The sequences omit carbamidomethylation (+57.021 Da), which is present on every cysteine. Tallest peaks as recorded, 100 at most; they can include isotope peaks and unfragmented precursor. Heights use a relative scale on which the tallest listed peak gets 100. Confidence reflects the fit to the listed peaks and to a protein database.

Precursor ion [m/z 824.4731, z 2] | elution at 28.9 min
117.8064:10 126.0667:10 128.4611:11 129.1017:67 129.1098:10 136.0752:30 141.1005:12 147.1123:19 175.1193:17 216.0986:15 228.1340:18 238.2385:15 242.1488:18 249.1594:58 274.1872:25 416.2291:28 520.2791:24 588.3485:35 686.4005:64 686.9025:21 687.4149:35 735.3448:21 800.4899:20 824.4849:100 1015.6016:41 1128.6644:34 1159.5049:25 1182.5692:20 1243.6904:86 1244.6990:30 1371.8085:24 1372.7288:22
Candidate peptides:
- YIKDLNTLVGKEVR (prob. 99%)
Mods: none
Chemical formula: C74H126N20O22
Backbone bonds with an ion: 9 of 13
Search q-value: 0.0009
Source protein: 4-hydroxy-3-methylbut-2-enyl diphosphate reductase (ispH, E6MGB2)
Location: 435-448
Residues the ladder does not order: Y1-I2, N6-T7, G10-E12
Interpreted peaks:
136.0752  imm(Y)
175.1193  y1
216.0986  int(NT)
228.1340  int(LN)
249.1594  a2
274.1872  y2
520.2791  b4
588.3485  y5
686.4005  y12^2+
686.9025  y12^2+ isotope
687.4149  y6
800.4899  y7
1015.6016  y9
1128.6644  y10
1243.6904  y11
1244.6990  y11 isotope
1371.8085  y12

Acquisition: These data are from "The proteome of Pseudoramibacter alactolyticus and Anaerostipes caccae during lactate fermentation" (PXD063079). Species listed for the study: Anaerostipes caccae and Pseudoramibacter alactolyticus. Sample conditions: material: cells; time: mid-exponential phase. Digestion was done with trypsin. The instrument was Q Exactive, and the fragmentation method was HCD.